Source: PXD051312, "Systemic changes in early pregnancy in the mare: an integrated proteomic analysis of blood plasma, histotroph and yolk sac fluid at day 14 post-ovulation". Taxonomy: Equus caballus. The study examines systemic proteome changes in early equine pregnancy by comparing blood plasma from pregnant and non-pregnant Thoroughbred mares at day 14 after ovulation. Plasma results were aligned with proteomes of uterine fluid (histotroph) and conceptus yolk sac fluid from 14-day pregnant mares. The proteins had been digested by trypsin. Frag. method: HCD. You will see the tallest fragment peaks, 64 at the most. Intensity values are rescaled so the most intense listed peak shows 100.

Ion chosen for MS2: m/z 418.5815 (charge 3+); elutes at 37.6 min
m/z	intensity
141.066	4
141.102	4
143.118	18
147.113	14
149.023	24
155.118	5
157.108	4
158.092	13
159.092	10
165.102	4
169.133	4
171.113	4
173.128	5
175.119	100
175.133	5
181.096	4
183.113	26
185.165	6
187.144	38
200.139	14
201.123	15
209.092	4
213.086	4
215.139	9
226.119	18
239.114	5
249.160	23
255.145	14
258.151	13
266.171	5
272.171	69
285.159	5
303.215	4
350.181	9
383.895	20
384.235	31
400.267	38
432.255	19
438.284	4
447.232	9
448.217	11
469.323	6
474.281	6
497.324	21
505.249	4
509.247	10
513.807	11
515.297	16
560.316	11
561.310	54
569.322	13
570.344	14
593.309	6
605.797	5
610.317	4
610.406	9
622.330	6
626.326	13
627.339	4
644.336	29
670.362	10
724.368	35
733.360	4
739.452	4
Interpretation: NIRLIEDKPR
Confidence: 99%
Chemical formula: C54H96N18O16
Error: -2.0 ppm
Bond coverage: 9 of 9
Taxon: Equus caballus
Observed mass: 1252.723 Da
Stretches of unproven order: none
Annotation:
157.11,y1-H2O
158.09,y1-NH3
175.12,y1
200.14,a2
249.16,b4 2+
255.15,y2-NH3
258.15,y4 2+
272.17,y2
384.24,b3
400.27,y3
469.32,a4
497.32,b4
513.81,y8 2+
515.30,y4
570.34,y9 2+
610.41,b5
626.33,y5-H2O
644.34,y5
739.45,b6